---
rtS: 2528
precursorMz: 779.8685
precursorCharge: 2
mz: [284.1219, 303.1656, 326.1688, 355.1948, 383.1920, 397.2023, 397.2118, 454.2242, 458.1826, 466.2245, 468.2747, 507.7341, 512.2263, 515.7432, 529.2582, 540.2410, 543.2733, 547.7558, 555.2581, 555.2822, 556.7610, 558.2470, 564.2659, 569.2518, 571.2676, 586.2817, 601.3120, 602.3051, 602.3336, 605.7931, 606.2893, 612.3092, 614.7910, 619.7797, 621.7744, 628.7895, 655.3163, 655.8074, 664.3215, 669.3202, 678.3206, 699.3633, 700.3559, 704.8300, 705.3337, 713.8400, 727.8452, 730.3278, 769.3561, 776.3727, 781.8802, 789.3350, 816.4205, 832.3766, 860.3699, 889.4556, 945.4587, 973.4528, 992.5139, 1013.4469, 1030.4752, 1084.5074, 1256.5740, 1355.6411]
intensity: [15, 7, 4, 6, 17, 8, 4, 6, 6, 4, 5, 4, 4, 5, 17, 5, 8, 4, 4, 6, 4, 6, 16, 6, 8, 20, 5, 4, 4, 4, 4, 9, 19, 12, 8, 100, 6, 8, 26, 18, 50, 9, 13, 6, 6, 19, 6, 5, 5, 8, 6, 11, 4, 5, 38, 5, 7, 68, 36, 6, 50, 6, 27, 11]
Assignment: GSVTFHC[Carbamidomethyl]ALGPEVAN (very high)
Modified residues: carbamidomethylation on C7
Elemental formula: C67H103N19O22S
Monoisotopic mass: 1557.7246 Da
Error: -1.4 ppm
Bond coverage: 8 of 14
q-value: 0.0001
Source protein: Polymeric immunoglobulin receptor (PIGR, P01833)
Protein's organism: Homo sapiens
Neutral mass: 1557.722 Da
Residues whose order the peaks leave open: G1-C7
Explained peaks: 303.1656 y3, 529.2582 y5, 586.2817 y6, 699.3633 y7, 789.3350 b7, 860.3699 b8, 973.4528 b9, 1030.4752 b10, 515.7432 b10^2, 564.2659 b11^2, 1256.5740 b12, 628.7895 b12^2, 1355.6411 b13, 678.3206 b13^2, 713.8400 b14^2, 512.2263 y5-NH3, 569.2518 y6-NH3, 555.2581 b11-H2O^2, 619.7797 b12-H2O^2, 669.3202 b13-H2O^2, 704.8300 b14-H2O^2, 832.3766 a8, 945.4587 a9, 284.1219 int GPE, 326.1688 int PEV, 383.1920 int GPEV, 705.3337 b14-H2O^2 M+1

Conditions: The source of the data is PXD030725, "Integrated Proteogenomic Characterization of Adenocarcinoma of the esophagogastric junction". The sample was sourced from Homo sapiens. Conditions of this sample: material: esophagogastric junction tissue. Digestion protease: trypsin. Which instrument? autoflex.